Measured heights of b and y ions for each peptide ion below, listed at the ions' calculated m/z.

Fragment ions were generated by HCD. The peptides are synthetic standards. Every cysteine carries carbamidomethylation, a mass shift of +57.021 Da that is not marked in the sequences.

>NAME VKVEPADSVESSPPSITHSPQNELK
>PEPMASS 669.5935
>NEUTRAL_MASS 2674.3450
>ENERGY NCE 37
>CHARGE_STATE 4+
m/e  Abund  Ion
724.381  100  y13++
728.394  39  y6
675.854  35  y12++
826.430  34  b8
815.426  26  y7
1053.532  20  y9
260.197  19  y2
952.485  17  y8
456.282  16  b4
1054.542  14  b10
1350.701  14  y12
147.113  13  y1
739.398  13  b7
925.499  13  b9
228.171  9  b2
811.413  8  y15++
483.256  8  y13+++
767.897  8  y14++
1253.648  7  y11
875.934  6  y16++
413.719  6  b8++
627.328  6  y11++
503.282  6  y4
624.372  6  b6
811.917  6  b16++
327.239  5  b3
527.774  3  b10++
527.270  3  y9++
1166.616  3  y10
389.239  3  y3
631.341  3  y5
1447.754  3  y13
476.746  3  y8++
583.812  2  y10++
364.701  2  y6++
450.905  2  y12+++
277.171  2  b5++
370.203  2  b7++
312.689  1  b6++
END

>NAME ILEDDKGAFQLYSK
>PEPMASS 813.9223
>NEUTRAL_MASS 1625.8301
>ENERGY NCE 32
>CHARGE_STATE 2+
m/e  Abund  Ion
234.145  100  y2
227.175  81  b2
913.478  72  y8
397.208  70  y3
757.380  44  y13++
700.838  37  y12++
147.113  33  y1
510.292  32  y4
1400.669  31  y12
1041.573  25  y9
1271.627  23  y11
785.419  23  y6
1117.552  19  b10
1156.600  19  y10
638.351  18  y5
636.317  17  y11++
856.456  13  y7
578.803  12  y10++
559.280  12  b10++
842.425  12  b8
586.272  11  b5
1230.636  11  b11
356.218  10  b3
521.290  10  y9++
771.388  9  b7
471.245  8  b4
989.494  8  b9
714.367  6  b6
1393.700  4  b12
615.822  3  b11++
1513.753  3  y13
697.354  2  b12++
495.251  1  b9++
1480.732  1  b13
740.870  1  b13++
END

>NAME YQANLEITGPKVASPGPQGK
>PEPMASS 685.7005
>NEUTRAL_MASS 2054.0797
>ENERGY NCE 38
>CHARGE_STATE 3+
m/e  Abund  Ion
583.320  100  y6
292.129  50  b2
670.352  28  y7
204.134  26  y2
429.246  25  y4
741.389  23  y8
1223.674  22  y13
486.267  21  y5
1122.627  20  y12
840.457  15  y9
1065.605  13  y11
612.341  13  y13++
882.486  11  y18++
733.404  11  y15++
668.883  10  y14++
1336.758  10  y14
789.946  8  y16++
147.113  8  y1
363.166  8  b3
561.817  5  y12++
846.968  5  y17++
332.193  4  y3
968.552  4  y10
1465.801  3  y15
533.306  2  y11++
END